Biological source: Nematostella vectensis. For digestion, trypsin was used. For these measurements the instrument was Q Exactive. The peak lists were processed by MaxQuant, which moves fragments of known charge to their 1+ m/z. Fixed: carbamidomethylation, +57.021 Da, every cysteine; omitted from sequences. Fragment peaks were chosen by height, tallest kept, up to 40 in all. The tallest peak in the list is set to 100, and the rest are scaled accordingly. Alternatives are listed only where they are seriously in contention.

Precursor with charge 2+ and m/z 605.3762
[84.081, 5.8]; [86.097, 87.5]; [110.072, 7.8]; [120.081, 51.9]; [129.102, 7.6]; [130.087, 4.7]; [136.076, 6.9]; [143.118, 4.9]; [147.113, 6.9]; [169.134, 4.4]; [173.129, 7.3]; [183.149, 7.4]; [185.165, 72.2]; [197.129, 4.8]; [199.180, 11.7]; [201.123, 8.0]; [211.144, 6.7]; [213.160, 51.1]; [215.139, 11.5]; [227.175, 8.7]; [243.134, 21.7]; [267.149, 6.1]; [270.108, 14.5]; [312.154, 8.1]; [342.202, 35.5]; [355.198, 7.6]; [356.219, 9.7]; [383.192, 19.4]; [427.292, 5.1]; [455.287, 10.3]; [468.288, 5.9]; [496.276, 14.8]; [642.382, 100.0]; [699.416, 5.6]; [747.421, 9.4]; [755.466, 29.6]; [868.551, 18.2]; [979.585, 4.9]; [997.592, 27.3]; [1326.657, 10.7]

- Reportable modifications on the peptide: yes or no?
  No modifications to list.

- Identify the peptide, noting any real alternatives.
  VLEIIPGDIIK
ID confidence: 0.99

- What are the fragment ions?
  immonium K-NH3 = 84.081 | immonium L/I = 86.097 | y1-H2O+ = 129.102 | y1-NH3+ = 130.087 | y1+ = 147.113 | int(IP-CO) = 183.149 | a2+ = 185.165 | int(II-CO) = 199.180 | int(IP) = 211.144 | b2+ = 213.160 | int(LE-CO) = 215.139 | int(II) = 227.175 | int(LE) = 243.134 | int(PGD) = 270.108 | b3+ = 342.202 | int(LEI) = 356.219 | int(IPGD) = 383.192 | a4+ = 427.292 | b4+ = 455.287 | int(PGDII) = 496.276 | y6+ = 642.382 | y7+ = 755.466 | y8+ = 868.551 | y9-H2O+ = 979.585 | y9+ = 997.592

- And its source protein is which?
  FAD dependent oxidoreductase domain-containing protein (NEMVEDRAFT_v1g163554, A7RWL6), residues 174 to 184.

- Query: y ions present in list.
  y1, y6, y7, y8 and y9.

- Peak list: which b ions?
  b2, b3 and b4.